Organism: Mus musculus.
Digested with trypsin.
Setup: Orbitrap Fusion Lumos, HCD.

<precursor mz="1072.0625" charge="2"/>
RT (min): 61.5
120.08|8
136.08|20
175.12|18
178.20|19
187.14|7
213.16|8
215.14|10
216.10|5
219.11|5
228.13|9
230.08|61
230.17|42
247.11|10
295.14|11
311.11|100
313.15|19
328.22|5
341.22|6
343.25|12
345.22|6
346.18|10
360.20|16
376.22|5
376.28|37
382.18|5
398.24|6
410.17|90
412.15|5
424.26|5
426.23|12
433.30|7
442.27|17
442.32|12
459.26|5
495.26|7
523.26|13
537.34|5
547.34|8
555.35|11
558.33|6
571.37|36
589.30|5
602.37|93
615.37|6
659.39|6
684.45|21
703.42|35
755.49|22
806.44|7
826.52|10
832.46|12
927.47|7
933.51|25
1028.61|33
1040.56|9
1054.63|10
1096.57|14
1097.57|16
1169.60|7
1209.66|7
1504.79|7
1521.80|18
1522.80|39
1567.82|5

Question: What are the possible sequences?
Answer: YM[Oxidation]VLVPSQLYTETPEK[TMT6plex]
Assignment confidence: firm
Alternative assignments: -

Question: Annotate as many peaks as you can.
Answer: imm Y at 136.08, int. VL at 213.16, int. SQ at 216.10, intact tag at 230.17, b2-CH4SO at 247.11, int. PSQ-H2O at 295.14, b2 at 311.11, int. PSQ at 313.15, b3-CH4SO at 346.18, int. M[Oxidation]VL at 360.20, y1 at 376.28, a3 at 382.18, b3 at 410.17, int. PSQL at 426.23, b4-CH4SO at 459.26, a4 at 495.26, b4 at 523.26, b5-CH4SO at 558.33, int. PSQLY at 589.30, y3 at 602.37, y4 at 703.42, y5 at 832.46, y6 at 933.51, y7 at 1096.57, y7 iso1 at 1097.57, y8 at 1209.66, y11 at 1521.80

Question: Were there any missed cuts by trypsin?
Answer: Count: 0.

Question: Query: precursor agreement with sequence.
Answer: Theoretical m/z 1072.0634; mass error -0.8 ppm.